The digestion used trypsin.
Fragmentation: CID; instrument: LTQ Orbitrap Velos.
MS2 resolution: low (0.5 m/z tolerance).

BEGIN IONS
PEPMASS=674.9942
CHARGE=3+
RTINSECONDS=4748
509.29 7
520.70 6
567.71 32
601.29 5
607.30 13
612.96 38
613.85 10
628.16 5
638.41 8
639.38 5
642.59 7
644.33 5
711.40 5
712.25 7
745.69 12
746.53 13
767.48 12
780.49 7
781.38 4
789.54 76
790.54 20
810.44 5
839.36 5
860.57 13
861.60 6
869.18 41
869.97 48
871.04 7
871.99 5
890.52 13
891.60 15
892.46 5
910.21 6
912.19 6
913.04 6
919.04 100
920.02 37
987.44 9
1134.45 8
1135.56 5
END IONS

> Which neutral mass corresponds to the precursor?
2021.961 Da, i.e. (m/z − 1.00728) × 3.

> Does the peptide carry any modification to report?
Yes, it is modified: carbamidomethylation on C4, a SILAC label on K9 and a heavy SILAC label on R17.

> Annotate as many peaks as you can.
509.29 (y4); 612.96 (y15(3+)); 638.41 (y5); 745.69 (y12(2+)); 767.48 (y6); 789.54 (y13(2+)); 860.57 (y14-18(2+)); 869.18 (y14(2+)); 919.04 (y15(2+))

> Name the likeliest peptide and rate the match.
- SVVC(+57.02)SGFEK(+4.03)EEEENLTR(+6.02), 99%

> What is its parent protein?
Cx9C motif-containing protein 4 (CMC4, P56277), residues 47 to 63.

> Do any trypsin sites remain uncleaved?
None.